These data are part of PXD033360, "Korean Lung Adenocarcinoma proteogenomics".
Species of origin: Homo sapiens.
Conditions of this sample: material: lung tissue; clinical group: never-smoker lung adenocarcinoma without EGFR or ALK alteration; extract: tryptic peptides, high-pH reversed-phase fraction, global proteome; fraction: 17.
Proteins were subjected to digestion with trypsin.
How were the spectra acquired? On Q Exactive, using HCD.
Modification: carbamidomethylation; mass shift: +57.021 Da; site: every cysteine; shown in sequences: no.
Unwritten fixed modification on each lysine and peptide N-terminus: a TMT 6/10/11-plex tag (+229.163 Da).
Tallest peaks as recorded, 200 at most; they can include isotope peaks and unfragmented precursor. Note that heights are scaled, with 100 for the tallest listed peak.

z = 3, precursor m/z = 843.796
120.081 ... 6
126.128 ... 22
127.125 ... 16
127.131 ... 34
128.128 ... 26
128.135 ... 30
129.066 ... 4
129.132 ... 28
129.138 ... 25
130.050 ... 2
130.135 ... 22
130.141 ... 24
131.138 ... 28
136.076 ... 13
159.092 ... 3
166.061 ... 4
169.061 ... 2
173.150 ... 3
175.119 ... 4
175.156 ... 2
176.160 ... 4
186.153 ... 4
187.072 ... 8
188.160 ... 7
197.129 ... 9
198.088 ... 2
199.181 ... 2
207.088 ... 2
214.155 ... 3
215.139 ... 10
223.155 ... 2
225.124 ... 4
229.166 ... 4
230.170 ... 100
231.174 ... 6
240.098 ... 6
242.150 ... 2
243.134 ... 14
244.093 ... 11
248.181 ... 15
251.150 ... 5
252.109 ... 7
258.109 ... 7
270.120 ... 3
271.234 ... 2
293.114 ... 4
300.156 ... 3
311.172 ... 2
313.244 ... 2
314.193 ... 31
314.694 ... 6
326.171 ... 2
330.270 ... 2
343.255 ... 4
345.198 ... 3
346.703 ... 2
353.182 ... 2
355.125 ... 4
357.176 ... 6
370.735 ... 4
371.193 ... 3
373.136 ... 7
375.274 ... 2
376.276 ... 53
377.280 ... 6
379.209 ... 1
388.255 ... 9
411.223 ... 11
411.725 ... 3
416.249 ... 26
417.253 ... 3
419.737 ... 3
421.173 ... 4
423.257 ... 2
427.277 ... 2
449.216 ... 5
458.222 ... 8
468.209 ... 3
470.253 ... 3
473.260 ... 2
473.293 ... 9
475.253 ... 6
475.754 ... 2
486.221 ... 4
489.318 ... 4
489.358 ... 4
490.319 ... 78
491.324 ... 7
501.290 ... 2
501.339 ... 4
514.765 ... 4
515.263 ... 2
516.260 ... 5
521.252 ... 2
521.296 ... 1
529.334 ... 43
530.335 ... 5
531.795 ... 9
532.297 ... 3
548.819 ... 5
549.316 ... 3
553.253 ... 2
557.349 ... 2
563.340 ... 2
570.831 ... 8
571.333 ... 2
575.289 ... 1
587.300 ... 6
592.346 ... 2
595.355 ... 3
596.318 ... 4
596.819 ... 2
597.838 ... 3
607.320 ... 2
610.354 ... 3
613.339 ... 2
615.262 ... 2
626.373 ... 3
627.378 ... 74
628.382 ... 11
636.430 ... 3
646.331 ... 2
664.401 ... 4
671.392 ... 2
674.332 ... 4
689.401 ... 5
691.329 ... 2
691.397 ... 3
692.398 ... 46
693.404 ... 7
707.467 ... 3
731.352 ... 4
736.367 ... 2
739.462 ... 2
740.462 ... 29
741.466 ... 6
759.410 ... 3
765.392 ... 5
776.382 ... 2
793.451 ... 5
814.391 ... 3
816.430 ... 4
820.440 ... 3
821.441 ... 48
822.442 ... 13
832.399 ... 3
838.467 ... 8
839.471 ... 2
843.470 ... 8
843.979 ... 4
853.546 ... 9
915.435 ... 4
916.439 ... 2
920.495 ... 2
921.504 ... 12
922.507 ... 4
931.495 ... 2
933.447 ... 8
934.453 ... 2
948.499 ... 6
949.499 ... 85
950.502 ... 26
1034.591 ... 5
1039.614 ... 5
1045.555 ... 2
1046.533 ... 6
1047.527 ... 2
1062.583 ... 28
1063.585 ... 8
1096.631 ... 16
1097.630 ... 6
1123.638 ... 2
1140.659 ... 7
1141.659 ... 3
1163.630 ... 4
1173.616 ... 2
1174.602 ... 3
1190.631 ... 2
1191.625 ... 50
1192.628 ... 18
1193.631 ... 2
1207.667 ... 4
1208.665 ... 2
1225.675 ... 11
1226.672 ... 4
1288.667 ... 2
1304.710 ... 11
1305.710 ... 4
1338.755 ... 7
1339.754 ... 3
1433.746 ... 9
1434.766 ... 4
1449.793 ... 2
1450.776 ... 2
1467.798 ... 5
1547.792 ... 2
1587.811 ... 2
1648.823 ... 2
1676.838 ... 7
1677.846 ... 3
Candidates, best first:
- WLYEQIEIEGGEIIHNK, near certain, 99%
Mods: only the fixed ones; Formula: C111[13C]8H183N25[15N]2O33; Explained intensity: 78%; Protein match: ARL14 effector protein (ARL14EP, Q8N8R7); Species: Homo sapiens; Neutral mass: 2528.366 Da; Stretches of unproven order: none
Annotation:
376.276  y1+
490.319  y2+
627.378  y3+
314.193  y3++
740.462  y4+
370.735  y4++
853.546  y5+
427.277  y5++
1039.614  y7+
1096.631  y8+
548.819  y8++
1225.675  y9+
613.339  y9++
1338.755  y10+
1467.798  y11+
416.249  b1+
529.334  b2+
692.398  b3+
821.441  b4+
949.499  b5+
1062.583  b6+
1191.625  b7+
1304.710  b8+
1433.746  b9+
1547.792  b11+
1676.838  b12+
473.293  y2-NH3+
610.354  y3-NH3+
1207.667  y9-H2O+
1449.793  y11-H2O+
1450.776  y11-NH3+
931.495  b5-H2O+
1045.555  b6-NH3+
1173.616  b7-H2O+
1174.602  b7-NH3+
388.255  a1+
501.339  a2+
664.401  a3+
921.504  a5+
1034.591  a6+
1163.630  a7+
169.061  int(EG-H2O)
187.072  int(EG)
214.155  int(QI-CO)
215.139  int(IE-CO)
223.155  int(IH-CO)
225.124  int(IE-H2O)
240.098  int(EQ-H2O)
242.150  int(QI)
243.134  int(IE)
244.093  int(EGG)
251.150  int(IH)
252.109  int(HN)
258.109  int(EQ)
293.114  int(YE)
300.156  int(IEG)
353.182  int(EQI-H2O)
357.176  int(IEGG)
371.193  int(EQI)
373.136  int(EGGE)
421.173  int(YEQ)
136.076  immonium Y
159.092  immonium W
230.170  cleaved tag
126.128  reporter
127.125  reporter
127.131  reporter
128.128  reporter
128.135  reporter
129.132  reporter
129.138  reporter
130.135  reporter
130.141  reporter
131.138  reporter
231.174  cleaved tag M+1
314.694  y3++ M+1
377.280  y1+ M+1
417.253  b1+ M+1
491.324  y2+ M+1
530.335  b2+ M+1
549.316  y8++ M+1
628.382  y3+ M+1
693.404  b3+ M+1
741.466  y4+ M+1
822.442  b4+ M+1
922.507  a5+ M+1
950.502  b5+ M+1
1063.585  b6+ M+1
1097.630  y8+ M+1
1192.628  b7+ M+1
1193.631  b7+ M+2
1208.665  y9-H2O+ M+1
1226.672  y9+ M+1
1305.710  b8+ M+1
1339.754  y10+ M+1
1677.846  b12+ M+1